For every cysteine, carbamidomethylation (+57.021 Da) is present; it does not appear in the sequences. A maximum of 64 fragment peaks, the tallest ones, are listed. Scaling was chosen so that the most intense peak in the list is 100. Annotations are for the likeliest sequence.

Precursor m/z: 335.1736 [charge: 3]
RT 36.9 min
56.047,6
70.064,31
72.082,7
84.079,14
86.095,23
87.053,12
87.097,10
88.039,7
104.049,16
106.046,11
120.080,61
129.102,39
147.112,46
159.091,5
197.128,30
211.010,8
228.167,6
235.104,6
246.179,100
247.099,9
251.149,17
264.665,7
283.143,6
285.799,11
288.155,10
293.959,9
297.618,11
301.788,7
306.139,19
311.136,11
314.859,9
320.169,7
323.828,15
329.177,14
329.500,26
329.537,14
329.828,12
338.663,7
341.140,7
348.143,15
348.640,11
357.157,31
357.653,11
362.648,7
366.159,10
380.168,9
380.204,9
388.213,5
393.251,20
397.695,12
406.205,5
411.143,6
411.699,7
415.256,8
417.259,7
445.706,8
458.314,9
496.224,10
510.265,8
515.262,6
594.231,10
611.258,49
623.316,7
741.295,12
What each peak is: 147.112 = y1 +K | 246.179 = y2 +V | 393.251 = y3 +F | 197.128 = y3++ | 445.706 = y7++ | 251.149 = b2 +LH | 496.224 = b4 +MN | 611.258 = b5 +D | 129.102 = y1-H2O | 228.167 = y2-H2O | 594.231 = b5-NH3 | 297.618 = b5-NH3++ | 741.295 = b6-NH3 | 329.500 = precursor-NH3+++ | 72.082 = Imm-V | 86.095 = Imm-L/I | 88.039 = Imm-D | 120.080 = Imm-F
Proposed peptide: LHMNDFVK
Assignment confidence: 99%
PTMs: none | Precursor error: +3.3 ppm | Matched intensity: 50% | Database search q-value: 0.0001 | Precursor neutral mass: 1002.499 Da | Order taken from the database: M3-N4

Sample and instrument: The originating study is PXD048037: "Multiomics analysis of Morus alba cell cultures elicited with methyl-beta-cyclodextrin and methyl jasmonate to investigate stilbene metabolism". Derived from Morus alba. Protease used: trypsin. MS instrument: 6550 iFunnel Q-TOF LC/MS | fragmentation: CID.